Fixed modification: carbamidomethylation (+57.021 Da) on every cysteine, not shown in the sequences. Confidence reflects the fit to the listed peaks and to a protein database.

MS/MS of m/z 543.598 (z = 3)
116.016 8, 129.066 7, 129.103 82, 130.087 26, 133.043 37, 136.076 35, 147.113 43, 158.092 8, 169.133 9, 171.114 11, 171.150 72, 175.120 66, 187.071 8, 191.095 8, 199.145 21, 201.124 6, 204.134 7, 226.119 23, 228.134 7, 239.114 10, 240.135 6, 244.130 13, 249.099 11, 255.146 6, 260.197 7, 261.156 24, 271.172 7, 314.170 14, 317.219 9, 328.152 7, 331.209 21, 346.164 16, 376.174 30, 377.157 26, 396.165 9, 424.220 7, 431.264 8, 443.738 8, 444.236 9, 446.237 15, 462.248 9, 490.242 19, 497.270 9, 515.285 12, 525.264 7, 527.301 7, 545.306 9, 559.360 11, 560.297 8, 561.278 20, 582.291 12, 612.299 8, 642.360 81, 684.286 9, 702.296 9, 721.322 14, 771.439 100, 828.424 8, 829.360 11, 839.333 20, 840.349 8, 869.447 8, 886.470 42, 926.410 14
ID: AHHPDGSVGEPVDGVR
Assignment confidence: very strong
Runners-up: none
Calculated mass: 1627.7703 Da
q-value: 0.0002
Stretches of unproven order: A1-H3, P4-S7, G9-E10, G14-V15
Marked peaks: 642.36 -> y6; 175.12 -> y1; 226.12 -> int(GSV-H2O); 331.21 -> y3; 346.16 -> b3; 446.24 -> y4; 244.13 -> int(GSV); 684.29 -> b7-H2O; 702.30 -> b7; 545.31 -> y5; 828.42 -> y8; 191.10 -> b2-H2O; 158.09 -> y1-NH3; 328.15 -> b3-H2O

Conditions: The sample was taken from Streptomyces rimosus subsp. rimosus. Sample conditions: material: cells. Digested with trypsin. The mass spectrometer was Q Exactive HF. These are deconvoluted peaks, so an ion of higher charge, the precursor included, can appear at its 1+ m/z.